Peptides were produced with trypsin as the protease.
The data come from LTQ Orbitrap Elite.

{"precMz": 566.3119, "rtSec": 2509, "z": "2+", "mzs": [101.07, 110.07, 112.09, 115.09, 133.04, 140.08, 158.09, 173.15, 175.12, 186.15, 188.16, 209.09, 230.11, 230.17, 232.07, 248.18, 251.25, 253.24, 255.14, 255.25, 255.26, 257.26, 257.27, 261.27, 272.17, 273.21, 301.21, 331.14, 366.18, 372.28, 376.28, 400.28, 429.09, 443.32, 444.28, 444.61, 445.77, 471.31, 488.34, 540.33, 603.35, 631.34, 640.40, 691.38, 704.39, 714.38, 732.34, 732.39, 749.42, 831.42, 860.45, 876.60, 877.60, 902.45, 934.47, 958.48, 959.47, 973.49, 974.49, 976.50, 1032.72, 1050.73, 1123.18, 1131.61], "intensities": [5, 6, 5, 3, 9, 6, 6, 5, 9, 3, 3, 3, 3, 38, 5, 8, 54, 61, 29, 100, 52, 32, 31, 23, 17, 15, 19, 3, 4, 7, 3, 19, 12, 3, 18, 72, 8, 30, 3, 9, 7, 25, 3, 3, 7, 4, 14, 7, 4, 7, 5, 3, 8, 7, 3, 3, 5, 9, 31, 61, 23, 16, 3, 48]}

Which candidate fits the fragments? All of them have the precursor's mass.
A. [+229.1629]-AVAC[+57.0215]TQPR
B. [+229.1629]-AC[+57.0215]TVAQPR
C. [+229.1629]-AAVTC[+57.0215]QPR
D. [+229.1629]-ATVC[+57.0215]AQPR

It is A, [+229.1629]-AVAC[+57.0215]TQPR. Ion matches (b and y): 10 for A, 6 for B, 7 for C and 6 for D.

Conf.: confident, 99%
Identified fragments: 101.07 imm(Q) | 112.09 imm(R-NH3) | 133.04 imm(C(cam)) | 158.09 y1-NH3 | 175.12 y1 | 230.17 intact tag | 255.14 y2-NH3 | 272.17 y2 | 273.21 a1 | 301.21 b1 | 331.14 internal VAC[+57.0215] | 372.28 a2 | 400.28 b2 | 443.32 a3 | 471.31 b3 | 603.35 a4 | 631.34 b4 | 704.39 a5 | 714.38 b5-H2O | 732.34 y6 | 732.39 b5 | 831.42 y7 | 860.45 b6 | 1131.61 prec